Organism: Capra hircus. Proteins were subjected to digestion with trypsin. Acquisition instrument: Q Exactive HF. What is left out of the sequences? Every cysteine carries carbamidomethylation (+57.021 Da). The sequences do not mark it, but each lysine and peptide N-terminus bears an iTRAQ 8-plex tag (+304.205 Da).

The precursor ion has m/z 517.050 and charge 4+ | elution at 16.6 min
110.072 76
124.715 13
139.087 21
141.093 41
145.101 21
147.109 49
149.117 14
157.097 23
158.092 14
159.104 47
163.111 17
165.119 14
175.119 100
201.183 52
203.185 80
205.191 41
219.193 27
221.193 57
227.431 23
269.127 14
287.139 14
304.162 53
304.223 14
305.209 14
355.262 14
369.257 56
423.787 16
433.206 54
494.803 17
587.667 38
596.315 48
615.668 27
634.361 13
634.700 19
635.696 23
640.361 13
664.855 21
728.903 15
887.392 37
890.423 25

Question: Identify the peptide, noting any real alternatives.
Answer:
1. KHGGPKDEER (98%)

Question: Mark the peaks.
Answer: 175.119: y1 | 110.072: imm H | 369.257: b1^2 | 433.206: y3 | 304.162: y2 | 596.315: y8^2 | 664.855: y9^2 | 494.803: b4^2 | 287.139: y2-17 | 158.092: y1-17

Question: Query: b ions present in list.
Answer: b1 and b4.

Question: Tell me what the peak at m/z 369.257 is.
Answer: That's b1^2 at m/z 369.257, in other words the first residue (K), charge 2+.